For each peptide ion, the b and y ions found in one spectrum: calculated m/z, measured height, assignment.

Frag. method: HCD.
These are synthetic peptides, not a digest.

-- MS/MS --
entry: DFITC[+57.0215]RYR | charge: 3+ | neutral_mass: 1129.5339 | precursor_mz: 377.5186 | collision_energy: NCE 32
MZ | Rel. Int. | Ion
--- | --- | ---
175.119 | 25.4 | y1
247.645 | 2.1 | y3 2+
263.103 | 6.0 | b2
327.661 | 11.1 | y4 2+
338.182 | 9.2 | y2
378.185 | 84.7 | y5 2+
434.727 | 100.0 | y6 2+
494.283 | 0.8 | y3
508.261 | 6.5 | y7 2+
654.314 | 1.5 | y4
755.362 | 2.5 | y5

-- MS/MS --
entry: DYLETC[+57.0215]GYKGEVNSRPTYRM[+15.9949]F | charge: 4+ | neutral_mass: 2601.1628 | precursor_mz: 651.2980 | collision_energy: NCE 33
MZ | Rel. Int. | Ion
--- | --- | ---
166.086 | 70.8 | y1
279.098 | 100.0 | b2
367.171 | 4.2 | y5 2+
392.182 | 9.6 | b3
415.697 | 5.4 | y6 2+
534.268 | 7.0 | y13 3+
537.263 | 5.9 | y8 2+
643.819 | 22.0 | y10 2+
660.973 | 34.3 | y16 3+
694.656 | 81.2 | y17 3+
736.851 | 52.9 | y12 2+
737.670 | 87.9 | y18 3+
764.023 | 8.6 | b19 3+
775.365 | 98.2 | y19 3+
800.899 | 40.4 | y13 2+
830.387 | 17.1 | y6
882.430 | 10.9 | y14 2+
910.941 | 30.2 | y15 2+
990.956 | 17.3 | y16 2+
1041.480 | 18.0 | y17 2+

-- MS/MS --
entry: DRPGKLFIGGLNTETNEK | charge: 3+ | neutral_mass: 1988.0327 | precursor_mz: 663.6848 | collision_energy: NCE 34
MZ | Rel. Int. | Ion
--- | --- | ---
147.113 | 52.9 | y1
272.135 | 48.0 | b2
276.155 | 14.3 | y2
334.198 | 24.0 | b6 2+
390.198 | 29.0 | y3
407.732 | 34.2 | b7 2+
426.210 | 7.7 | b4
464.274 | 5.9 | b8 2+
491.246 | 66.4 | y4
492.785 | 5.5 | b9 2+
521.296 | 8.3 | b10 2+
554.305 | 52.0 | b5
577.838 | 6.7 | b11 2+
620.289 | 27.9 | y5
634.859 | 4.6 | b12 2+
661.833 | 3.9 | y12 2+
667.389 | 54.5 | b6
685.383 | 7.6 | b13 2+
718.375 | 3.6 | y13 2+
721.336 | 39.3 | y6
782.422 | 3.7 | y14 2+
814.457 | 36.3 | b7
835.379 | 53.4 | y7
857.450 | 5.0 | b16 2+
927.541 | 9.7 | b8
948.463 | 11.7 | y8
984.562 | 8.1 | b9
1005.485 | 27.0 | y9
1041.584 | 10.4 | b10
1062.506 | 100.0 | y10
1154.668 | 4.4 | b11
1175.590 | 19.6 | y11

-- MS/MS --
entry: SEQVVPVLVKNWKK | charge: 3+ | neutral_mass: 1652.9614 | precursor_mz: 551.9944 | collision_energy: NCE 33
MZ | Rel. Int. | Ion
--- | --- | ---
147.113 | 13.6 | y1
217.082 | 35.3 | b2
275.208 | 3.0 | y2
345.140 | 14.6 | b3
352.216 | 1.1 | y5 2+
401.750 | 1.3 | y6 2+
444.209 | 4.2 | b4
458.292 | 4.7 | y7 2+
461.287 | 2.3 | y3
507.827 | 4.3 | y8 2+
543.277 | 2.3 | b5
556.353 | 100.0 | y9 2+
575.330 | 6.3 | y4
605.887 | 26.8 | y10 2+
640.330 | 0.8 | b6
655.421 | 7.2 | y11 2+
690.388 | 0.6 | b12 2+
703.425 | 9.0 | y5
719.451 | 5.7 | y12 2+
802.493 | 9.5 | y6
915.577 | 13.1 | y7
1014.646 | 3.7 | y8
1111.699 | 28.3 | y9
1210.767 | 3.6 | y10

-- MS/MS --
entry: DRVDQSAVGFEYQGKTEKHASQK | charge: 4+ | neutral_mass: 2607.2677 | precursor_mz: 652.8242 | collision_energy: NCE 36
MZ | Rel. Int. | Ion
--- | --- | ---
147.113 | 21.3 | y1
272.135 | 3.9 | b2
275.171 | 4.4 | y2
285.653 | 4.5 | y5 2+
307.648 | 7.0 | b5 2+
351.164 | 14.2 | b6 2+
362.203 | 24.8 | y3
371.204 | 5.9 | b3
386.683 | 2.8 | b7 2+
433.241 | 18.8 | y4
464.728 | 1.8 | b9 2+
468.913 | 2.7 | y12 3+
486.231 | 33.4 | b4
528.793 | 2.4 | y9 2+
557.304 | 11.3 | y10 2+
560.950 | 7.4 | y14 3+
570.299 | 23.0 | y5
579.957 | 6.7 | y15 3+
612.979 | 1.7 | y16 3+
614.289 | 33.0 | b5
621.333 | 12.9 | y11 2+
684.315 | 16.9 | b12 2+
698.394 | 9.4 | y6
701.321 | 46.7 | b6
702.865 | 35.0 | y12 2+
767.386 | 26.4 | y13 2+
772.358 | 100.0 | b7
827.437 | 8.5 | y7
840.921 | 17.4 | y14 2+
869.431 | 73.9 | y15 2+
871.427 | 14.0 | b8
918.966 | 21.9 | y16 2+
928.448 | 29.9 | b9
954.484 | 4.5 | y17 2+
1056.580 | 3.5 | y9
1113.601 | 15.7 | y10
1241.660 | 2.5 | y11

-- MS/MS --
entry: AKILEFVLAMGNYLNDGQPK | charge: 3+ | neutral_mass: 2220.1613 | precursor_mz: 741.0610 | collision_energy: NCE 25
MZ | Rel. Int. | Ion
--- | --- | ---
147.113 | 9.6 | y1
200.139 | 9.5 | b2
244.166 | 70.7 | y2
386.203 | 5.9 | y7 2+
401.247 | 4.7 | b7 2+
426.307 | 6.2 | b4
429.246 | 18.7 | y4
457.789 | 14.1 | b8 2+
467.735 | 9.8 | y8 2+
493.308 | 17.0 | b9 2+
524.757 | 8.6 | y9 2+
544.273 | 20.7 | y5
555.350 | 9.5 | b5
587.339 | 6.0 | b11 2+
618.788 | 17.9 | y11 2+
644.360 | 12.6 | b12 2+
654.306 | 5.5 | y12 2+
658.315 | 82.8 | y6
702.419 | 13.5 | b6
710.848 | 10.2 | y13 2+
725.892 | 31.9 | b13 2+
771.400 | 100.0 | y7
801.487 | 40.2 | b7
914.571 | 36.8 | b8
925.479 | 4.4 | b17 2+
934.463 | 33.4 | y8
985.608 | 66.5 | b9
989.509 | 7.7 | b18 2+
1048.506 | 21.9 | y9
1105.527 | 45.6 | y10
1116.649 | 14.3 | b10
1173.670 | 7.1 | b11
1236.568 | 15.6 | y11
1287.713 | 16.7 | b12
1307.605 | 7.6 | y12
1450.776 | 5.0 | b13

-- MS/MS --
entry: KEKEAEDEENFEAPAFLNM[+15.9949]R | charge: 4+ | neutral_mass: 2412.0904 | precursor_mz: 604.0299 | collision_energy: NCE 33
MZ | Rel. Int. | Ion
--- | --- | ---
175.119 | 18.2 | y1
258.145 | 3.9 | b2
275.144 | 3.7 | y4 2+
322.154 | 3.0 | y2
348.679 | 7.3 | y5 2+
386.240 | 4.4 | b3
415.698 | 5.3 | b7 2+
432.723 | 100.0 | y7 2+
436.197 | 35.3 | y3
468.242 | 7.5 | y8 2+
480.219 | 7.2 | b8 2+
515.282 | 4.4 | b4
544.741 | 17.0 | b9 2+
549.281 | 39.7 | y4
573.257 | 2.4 | b15 3+
586.320 | 6.8 | b5
601.762 | 69.4 | b10 2+
675.296 | 32.1 | b11 2+
696.350 | 60.6 | y5
715.362 | 9.4 | b6
739.818 | 25.8 | b12 2+
767.387 | 41.0 | y6
775.336 | 22.7 | b13 2+
830.389 | 8.4 | b7
859.381 | 3.9 | b15 2+
864.440 | 45.8 | y7
935.477 | 7.5 | y8
959.432 | 5.0 | b8
1088.474 | 6.7 | b9
1202.517 | 9.9 | b10

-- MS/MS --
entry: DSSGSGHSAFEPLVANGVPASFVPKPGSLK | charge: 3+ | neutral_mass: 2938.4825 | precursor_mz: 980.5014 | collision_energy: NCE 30
MZ | Rel. Int. | Ion
--- | --- | ---
147.113 | 3.1 | y1
203.066 | 1.4 | b2
260.197 | 1.7 | y2
413.263 | 2.4 | y8 2+
501.303 | 24.5 | y5
530.313 | 3.6 | y10 2+
531.710 | 3.4 | b11 2+
565.832 | 3.0 | y11 2+
580.236 | 25.5 | b12 2+
614.358 | 44.4 | y12 2+
628.232 | 4.9 | b7
629.398 | 1.2 | y6
636.778 | 19.2 | b13 2+
686.312 | 20.3 | b14 2+
692.403 | 1.4 | y14 2+
715.264 | 3.7 | b8
721.831 | 9.4 | b15 2+
726.451 | 50.9 | y7
778.852 | 2.3 | b16 2+
786.301 | 5.7 | b9
807.363 | 53.3 | b17 2+
825.519 | 7.1 | y8
933.370 | 9.1 | b10
939.546 | 3.2 | y19 2+
972.588 | 5.2 | y9
1059.620 | 9.5 | y10
1062.412 | 35.6 | b11
1130.657 | 3.3 | y11
1227.710 | 100.0 | y12
1272.549 | 16.8 | b13
1371.618 | 14.3 | b14
1383.799 | 3.2 | y14
1442.655 | 5.3 | b15
1497.842 | 3.4 | y15
1568.880 | 3.4 | y16
1613.719 | 4.3 | b17
1712.787 | 6.2 | b18